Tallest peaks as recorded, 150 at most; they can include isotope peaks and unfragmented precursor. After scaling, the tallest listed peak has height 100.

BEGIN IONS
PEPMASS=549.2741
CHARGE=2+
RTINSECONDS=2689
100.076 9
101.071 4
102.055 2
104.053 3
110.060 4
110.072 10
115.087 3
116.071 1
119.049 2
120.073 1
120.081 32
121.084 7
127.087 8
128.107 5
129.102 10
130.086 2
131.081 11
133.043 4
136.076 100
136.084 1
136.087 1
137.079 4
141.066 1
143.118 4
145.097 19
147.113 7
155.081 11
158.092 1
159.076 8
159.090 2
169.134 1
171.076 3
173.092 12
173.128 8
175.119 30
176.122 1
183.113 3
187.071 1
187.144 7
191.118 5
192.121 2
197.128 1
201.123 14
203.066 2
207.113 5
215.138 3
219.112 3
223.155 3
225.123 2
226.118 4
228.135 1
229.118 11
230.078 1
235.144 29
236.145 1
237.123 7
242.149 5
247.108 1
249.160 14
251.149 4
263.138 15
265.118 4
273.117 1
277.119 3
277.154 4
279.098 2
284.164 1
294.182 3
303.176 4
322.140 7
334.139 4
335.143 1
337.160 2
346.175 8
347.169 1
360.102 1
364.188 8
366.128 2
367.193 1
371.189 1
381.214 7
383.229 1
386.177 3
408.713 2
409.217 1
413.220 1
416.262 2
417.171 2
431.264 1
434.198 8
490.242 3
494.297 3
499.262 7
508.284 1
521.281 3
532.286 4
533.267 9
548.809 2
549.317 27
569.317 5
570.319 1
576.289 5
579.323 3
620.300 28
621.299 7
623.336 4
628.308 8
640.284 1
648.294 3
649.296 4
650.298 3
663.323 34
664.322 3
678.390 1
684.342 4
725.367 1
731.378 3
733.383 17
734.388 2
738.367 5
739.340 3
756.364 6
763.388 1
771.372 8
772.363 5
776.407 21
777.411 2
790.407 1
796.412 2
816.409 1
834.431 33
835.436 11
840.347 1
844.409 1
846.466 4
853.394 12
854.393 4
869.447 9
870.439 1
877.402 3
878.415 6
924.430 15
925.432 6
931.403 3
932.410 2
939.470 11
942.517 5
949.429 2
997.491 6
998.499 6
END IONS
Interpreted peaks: immonium Q = 101.071 | a_2 = 131.081 | immonium C(cam) = 133.043 | immonium Y = 136.076 | immonium Y+i = 137.079 | b_2-H2O = 141.066 | y_1-NH3 = 158.092 | b_2 = 159.076 | y_1 = 175.119 | y_1+i = 176.122 | y_2 = 303.176 | b_3 = 322.140 | y_3 = 416.262 | y_4 = 576.289 | y_5 = 663.323 | y_5+i = 664.322 | y_6 = 776.407 | y_6+i = 777.411 | y_7 = 939.470
Proposed peptide: SAYLSC[Carbamidomethyl]LQR, 99%
Mods: carbamidomethylation on C6
Calculated mass: 1096.5335 Da
Bond coverage: 7 of 8
From protein: Coiled-coil domain-containing protein 127 (CCDC127, Q96BQ5)
Position in protein: 139-147
Neutral mass: 1096.534 Da
Residues whose order the peaks leave open: S1-A2
Probably mixed in: VYTLSVSGDR (2+), giving b_2 = 263.138 | y_3 = 347.169 | b_3 = 364.188 | y_4 = 434.198 | y_5 = 533.267 | y_6 = 620.300 | y_7 = 733.383 | y_8 = 834.431 | y_9 = 997.491

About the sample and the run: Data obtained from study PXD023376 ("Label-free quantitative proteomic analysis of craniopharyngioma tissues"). The sample was taken from Homo sapiens. The sample: material: tumor tissue; clinical group: papillary craniopharyngioma. Proteins were cut into peptides with trypsin. For these measurements the instrument was Q Exactive Plus and fragmentation was done by HCD.